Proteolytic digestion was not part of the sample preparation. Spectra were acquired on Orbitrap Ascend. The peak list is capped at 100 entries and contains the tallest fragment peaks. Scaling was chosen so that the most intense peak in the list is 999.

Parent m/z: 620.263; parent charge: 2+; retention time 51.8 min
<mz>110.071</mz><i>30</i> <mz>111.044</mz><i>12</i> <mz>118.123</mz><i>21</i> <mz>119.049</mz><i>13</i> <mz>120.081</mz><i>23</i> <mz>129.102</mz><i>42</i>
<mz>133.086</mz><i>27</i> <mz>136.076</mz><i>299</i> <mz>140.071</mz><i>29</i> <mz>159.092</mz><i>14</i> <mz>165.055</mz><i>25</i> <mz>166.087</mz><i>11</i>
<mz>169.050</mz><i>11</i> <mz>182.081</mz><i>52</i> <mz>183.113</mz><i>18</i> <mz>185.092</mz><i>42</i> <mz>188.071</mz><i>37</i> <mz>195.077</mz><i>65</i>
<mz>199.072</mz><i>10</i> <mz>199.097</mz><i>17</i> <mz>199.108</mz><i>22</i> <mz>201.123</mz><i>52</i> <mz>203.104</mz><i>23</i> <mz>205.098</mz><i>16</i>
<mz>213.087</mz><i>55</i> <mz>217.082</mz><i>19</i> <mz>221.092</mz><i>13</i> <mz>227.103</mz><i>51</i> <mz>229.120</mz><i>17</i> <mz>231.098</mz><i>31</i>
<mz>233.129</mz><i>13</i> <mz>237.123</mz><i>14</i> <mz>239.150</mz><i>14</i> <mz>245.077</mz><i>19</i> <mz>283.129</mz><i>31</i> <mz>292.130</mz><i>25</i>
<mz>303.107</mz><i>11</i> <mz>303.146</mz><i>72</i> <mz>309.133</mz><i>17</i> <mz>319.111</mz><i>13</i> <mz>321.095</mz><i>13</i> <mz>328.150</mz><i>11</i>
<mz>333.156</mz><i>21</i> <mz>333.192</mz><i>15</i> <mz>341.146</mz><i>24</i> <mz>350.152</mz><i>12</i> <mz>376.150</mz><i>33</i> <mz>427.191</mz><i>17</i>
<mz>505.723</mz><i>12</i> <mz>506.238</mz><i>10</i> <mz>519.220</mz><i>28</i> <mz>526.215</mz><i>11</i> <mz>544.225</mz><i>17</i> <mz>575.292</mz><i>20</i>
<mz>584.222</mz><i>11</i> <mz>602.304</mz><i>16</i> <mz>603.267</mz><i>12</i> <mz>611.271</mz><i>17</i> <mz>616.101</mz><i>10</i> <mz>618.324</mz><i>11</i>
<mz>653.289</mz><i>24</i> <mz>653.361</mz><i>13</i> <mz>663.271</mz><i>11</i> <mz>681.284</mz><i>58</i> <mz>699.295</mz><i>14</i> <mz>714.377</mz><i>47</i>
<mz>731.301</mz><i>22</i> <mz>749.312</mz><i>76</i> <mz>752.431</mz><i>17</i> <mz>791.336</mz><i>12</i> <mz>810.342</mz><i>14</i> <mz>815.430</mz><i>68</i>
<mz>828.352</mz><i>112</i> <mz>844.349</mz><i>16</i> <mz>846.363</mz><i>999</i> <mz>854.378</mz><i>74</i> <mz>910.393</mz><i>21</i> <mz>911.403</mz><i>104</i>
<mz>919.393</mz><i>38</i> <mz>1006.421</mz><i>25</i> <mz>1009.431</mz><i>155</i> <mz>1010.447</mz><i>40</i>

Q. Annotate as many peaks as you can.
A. 110.071 is imm(H) | 120.081 is imm(F) | 136.076 is imm(Y) | 166.087 is y1 | 199.072 is int SE-H2O | 199.108 is int PE-CO | 203.104 is a2 | 213.087 is b2-H2O | 217.082 is int SE | 227.103 is int PE | 231.098 is b2 | 303.146 is y2 | 328.150 is int PET | 376.150 is b3-H2O | 519.220 is y4 | 544.225 is int PETSE | 681.284 is int PETSEH | 731.301 is y6-H2O | 749.312 is y6 | 828.352 is y7-H2O | 846.363 is y7 | 1009.431 is y8

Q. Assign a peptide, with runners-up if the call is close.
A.
1. ETYPETSEHF - confident

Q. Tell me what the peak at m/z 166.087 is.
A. That's y1 at m/z 166.087, in other words the last residue (F), charge 1+.

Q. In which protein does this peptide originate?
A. Versican core protein (VCAN, P13611), residues 1484 to 1493.